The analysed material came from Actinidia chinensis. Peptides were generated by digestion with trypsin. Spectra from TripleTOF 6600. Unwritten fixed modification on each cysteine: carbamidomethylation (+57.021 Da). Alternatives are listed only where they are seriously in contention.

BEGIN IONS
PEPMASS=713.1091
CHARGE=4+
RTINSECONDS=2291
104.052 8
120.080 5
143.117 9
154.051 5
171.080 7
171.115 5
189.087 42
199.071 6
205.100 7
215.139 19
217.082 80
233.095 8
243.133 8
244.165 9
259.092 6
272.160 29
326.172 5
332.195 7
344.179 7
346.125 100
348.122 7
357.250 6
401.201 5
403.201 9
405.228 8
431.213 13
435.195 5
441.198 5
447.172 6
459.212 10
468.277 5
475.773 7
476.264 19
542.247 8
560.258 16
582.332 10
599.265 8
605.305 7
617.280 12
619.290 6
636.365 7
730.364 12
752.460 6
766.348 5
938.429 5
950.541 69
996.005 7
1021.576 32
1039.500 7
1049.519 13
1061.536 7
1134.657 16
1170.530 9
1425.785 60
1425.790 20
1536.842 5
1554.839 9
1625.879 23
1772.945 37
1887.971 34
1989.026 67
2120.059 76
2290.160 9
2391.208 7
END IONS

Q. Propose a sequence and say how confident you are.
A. SEEITGIMTDFAEPGHLAPTGLHLGGAK (firm)

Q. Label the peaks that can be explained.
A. 104.052 imm(M); 120.080 imm(F); 189.087 a2; 199.071 b2-H2O; 205.100 internal MT-CO; 215.139 internal IT; 217.082 b2; 233.095 internal MT; 243.133 internal EI; 259.092 internal EE; 272.160 internal ITG; 326.172 internal EIT-H2O; 332.195 y4; 344.179 internal EIT; 346.125 b3; 348.122 internal MTD; 401.201 internal EITG; 403.201 internal TGIM; 405.228 internal PGHL; 431.213 a4; 441.198 b4-H2O; 459.212 b4; 475.773 y10^2; 476.264 internal PGHLA; 542.247 b5-H2O; 560.258 b5; 582.332 y6; 599.265 b6-H2O; 617.280 b6; 636.365 y13^2; 730.364 b7; 950.541 y10; 1021.576 y11; 1134.657 y12; 1425.790 y15; 1536.842 y16-H2O; 1554.839 y16; 1625.879 y17; 1772.945 y18; 1887.971 y19; 1989.026 y20; 2120.059 y21; 2290.160 y23; 2391.208 y24

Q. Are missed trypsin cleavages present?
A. No missed sites.